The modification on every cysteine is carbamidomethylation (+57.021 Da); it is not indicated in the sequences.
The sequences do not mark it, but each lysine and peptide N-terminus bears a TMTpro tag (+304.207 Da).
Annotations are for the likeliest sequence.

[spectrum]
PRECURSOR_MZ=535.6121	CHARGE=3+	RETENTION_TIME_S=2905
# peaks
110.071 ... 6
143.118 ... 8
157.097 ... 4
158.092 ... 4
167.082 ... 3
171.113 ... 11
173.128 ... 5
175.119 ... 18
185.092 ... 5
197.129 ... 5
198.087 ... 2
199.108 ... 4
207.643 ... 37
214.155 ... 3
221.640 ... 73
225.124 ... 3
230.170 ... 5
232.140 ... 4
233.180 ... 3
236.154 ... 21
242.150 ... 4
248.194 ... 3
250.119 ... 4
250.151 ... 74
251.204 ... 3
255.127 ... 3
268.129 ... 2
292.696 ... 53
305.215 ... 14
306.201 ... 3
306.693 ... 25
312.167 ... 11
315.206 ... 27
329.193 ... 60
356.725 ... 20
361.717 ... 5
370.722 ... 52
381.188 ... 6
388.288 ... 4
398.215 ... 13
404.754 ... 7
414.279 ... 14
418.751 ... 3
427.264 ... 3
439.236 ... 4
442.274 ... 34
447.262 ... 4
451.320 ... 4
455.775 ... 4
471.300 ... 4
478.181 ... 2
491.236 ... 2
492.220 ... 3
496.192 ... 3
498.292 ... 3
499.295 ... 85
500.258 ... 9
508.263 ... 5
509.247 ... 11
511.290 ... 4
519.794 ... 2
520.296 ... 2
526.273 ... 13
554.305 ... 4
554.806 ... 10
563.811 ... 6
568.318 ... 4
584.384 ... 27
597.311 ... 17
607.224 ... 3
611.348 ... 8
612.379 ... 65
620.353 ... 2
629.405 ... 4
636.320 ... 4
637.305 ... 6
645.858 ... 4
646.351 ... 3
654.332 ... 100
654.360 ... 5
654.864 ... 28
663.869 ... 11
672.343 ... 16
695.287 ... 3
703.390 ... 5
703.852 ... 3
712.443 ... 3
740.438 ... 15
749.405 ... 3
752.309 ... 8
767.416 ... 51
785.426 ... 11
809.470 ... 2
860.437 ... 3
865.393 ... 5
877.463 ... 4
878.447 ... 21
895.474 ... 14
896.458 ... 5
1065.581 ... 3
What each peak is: 175.119 is y1 +R, 232.140 is y2 +G, 329.193 is y3 +P, 496.192 is y4 +S(+79.97), 695.287 is y6 +AQ, 752.309 is y7 +G, 865.393 is y8 +L, 442.274 is b1 +H, 221.640 is b1^2, 499.295 is b2 +G, 250.151 is b2^2, 612.379 is b3 +L, 306.693 is b3^2, 740.438 is b4 +Q, 370.722 is b4^2, 427.264 is b5^2 +L, 455.775 is b6^2 +G, 158.092 is y1-NH3, 312.167 is y3-NH3, 398.215 is y4-H3PO4, 478.181 is y4-H2O, 526.273 is y5-H3PO4, 607.224 is y5-NH3, 597.311 is y6-H3PO4, 654.332 is y7-H3PO4, 767.416 is y8-H3PO4, 895.474 is y9-H3PO4, 1065.581 is y11-H3PO4, 361.717 is b4-H2O^2, 418.751 is b5-NH3^2, 447.262 is b6-NH3^2, 414.279 is a1, 471.300 is a2, 584.384 is a3, 712.443 is a4, 143.118 is int. GL-CO, 171.113 is int. GL, 214.155 is int. LQ-CO, 242.150 is int. LQ, 110.071 is immonium H, 305.215 is intact tag
Sequence: HGLQLGAQS(+79.97)PGR
Confidence in the match: very high
Modified residues: phosphorylation on S9 | Calculated mass: 1603.8156 Da | Precursor mass error: -0.7 ppm | Cleavages seen: 10 of 11 | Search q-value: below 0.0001 | Species: Homo sapiens | Stretches of unproven order: A7-Q8

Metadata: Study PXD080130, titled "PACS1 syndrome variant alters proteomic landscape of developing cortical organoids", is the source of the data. The origin of the sample is Homo sapiens. Recorded for this sample: material: cortical organoids. Proteins were digested with trypsin. For these measurements the instrument was Orbitrap Fusion Lumos and fragmentation was done by HCD.